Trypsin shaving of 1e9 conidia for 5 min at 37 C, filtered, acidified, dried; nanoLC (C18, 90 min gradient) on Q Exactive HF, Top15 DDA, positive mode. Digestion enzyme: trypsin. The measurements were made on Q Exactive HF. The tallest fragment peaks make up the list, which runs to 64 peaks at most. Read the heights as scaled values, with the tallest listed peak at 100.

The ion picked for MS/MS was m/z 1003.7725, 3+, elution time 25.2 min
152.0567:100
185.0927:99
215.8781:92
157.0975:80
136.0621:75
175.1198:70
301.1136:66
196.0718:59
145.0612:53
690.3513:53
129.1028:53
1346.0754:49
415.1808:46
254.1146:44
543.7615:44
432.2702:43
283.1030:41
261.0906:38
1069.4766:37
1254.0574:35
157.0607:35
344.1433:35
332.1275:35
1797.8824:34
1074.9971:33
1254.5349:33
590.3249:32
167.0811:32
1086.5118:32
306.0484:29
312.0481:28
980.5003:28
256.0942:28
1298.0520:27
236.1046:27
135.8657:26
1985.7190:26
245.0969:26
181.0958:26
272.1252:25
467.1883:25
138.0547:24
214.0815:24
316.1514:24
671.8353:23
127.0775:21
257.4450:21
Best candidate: GSSSPSPSSSSSGGGPSYQNQPPSDEETRR, 0.90
Elemental formula: C119H185N39O53; Share of listed intensity explained: 31%; Backbone bonds with an ion: 8 of 29; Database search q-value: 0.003
Peaks accounted for:
- y1 +R, 175.1198
- y3 +TR, 432.2702
- y5 +EE, 690.3513
- y9, 1086.5118
- y9^2, 543.7615
- y20^2, 1074.9971
- y24^2, 1254.0574
- y26^2 +PS, 1346.0754
- b2 +GS, 145.0612
- y9-17, 1069.4766
- b3-18, 214.0815
- b4-18, 301.1136
- int(SSP-18), 254.1146
- int(SSP), 272.1252